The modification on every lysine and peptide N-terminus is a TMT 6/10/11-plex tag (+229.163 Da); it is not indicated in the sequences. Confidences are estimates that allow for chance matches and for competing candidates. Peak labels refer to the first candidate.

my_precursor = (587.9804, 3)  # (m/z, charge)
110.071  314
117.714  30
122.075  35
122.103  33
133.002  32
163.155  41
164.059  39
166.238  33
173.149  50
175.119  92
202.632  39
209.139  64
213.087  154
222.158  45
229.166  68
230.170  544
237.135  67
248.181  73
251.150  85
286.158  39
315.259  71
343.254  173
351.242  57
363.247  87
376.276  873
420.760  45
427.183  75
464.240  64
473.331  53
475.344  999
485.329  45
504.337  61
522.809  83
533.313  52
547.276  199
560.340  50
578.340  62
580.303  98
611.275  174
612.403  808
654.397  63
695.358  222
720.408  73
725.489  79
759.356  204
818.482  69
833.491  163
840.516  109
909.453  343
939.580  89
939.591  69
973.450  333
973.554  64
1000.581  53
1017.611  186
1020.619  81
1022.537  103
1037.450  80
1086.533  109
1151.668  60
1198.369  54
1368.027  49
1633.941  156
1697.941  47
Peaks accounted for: 376.276 -> y(1) +K, 475.344 -> y(2) +V, 612.403 -> y(3) +H, 725.489 -> y(4) +L, 363.247 -> y(4)²⁺, 840.516 -> y(5) +D, 420.760 -> y(5)²⁺, 939.580 -> y(6) +V, 1151.668 -> y(8) +PD, 464.240 -> b(2) +M(ox)S, 611.275 -> b(3) +M(ox), 1037.450 -> b(7), 547.276 -> b(3)-CH4SO, 759.356 -> b(5)-CH4SO, 973.450 -> b(7)-CH4SO, 1086.533 -> b(8)-CH4SO, 209.139 -> internal-HV-CO, 213.087 -> internal-PD, 237.135 -> internal-HV, 251.150 -> internal-LH, 427.183 -> internal-PDVD, 110.071 -> immonium H, 230.170 -> intact tag
Rank 1: M(ox)SM(ox)PDVDLHVK, 0.99
Mods: oxidation on M1 and oxidation on M3
Calculated mass: 1760.9207 Da
Share of listed intensity explained: 63%
Bond coverage: 8 of 10
Precursor neutral mass: 1760.919 Da
Residues whose order the peaks leave open: M1-S2, P4-D5

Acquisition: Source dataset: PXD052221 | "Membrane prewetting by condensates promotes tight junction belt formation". The sample was obtained from Canis lupus familiaris. Recorded for this sample: strain: MDCK-II. For digestion, trypsin was used. Source instrument: Orbitrap Fusion Lumos.